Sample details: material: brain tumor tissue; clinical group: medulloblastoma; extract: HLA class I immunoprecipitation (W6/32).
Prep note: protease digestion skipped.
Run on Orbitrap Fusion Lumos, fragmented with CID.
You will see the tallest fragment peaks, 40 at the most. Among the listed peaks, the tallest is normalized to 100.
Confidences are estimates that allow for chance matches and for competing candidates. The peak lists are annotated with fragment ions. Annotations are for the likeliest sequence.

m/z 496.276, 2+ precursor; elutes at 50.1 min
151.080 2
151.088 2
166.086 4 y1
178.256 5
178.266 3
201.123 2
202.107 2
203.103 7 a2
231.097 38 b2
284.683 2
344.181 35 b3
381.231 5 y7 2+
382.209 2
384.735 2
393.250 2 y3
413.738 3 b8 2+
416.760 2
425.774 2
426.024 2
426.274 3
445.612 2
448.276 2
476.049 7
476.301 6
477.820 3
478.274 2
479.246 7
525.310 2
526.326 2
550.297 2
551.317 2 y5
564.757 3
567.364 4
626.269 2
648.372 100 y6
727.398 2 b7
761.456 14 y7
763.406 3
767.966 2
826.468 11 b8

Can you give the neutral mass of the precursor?
990.537 Da, where the mass equals 2 times (m/z − 1.00728).

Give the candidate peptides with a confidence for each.
TEIPGTKVF 99%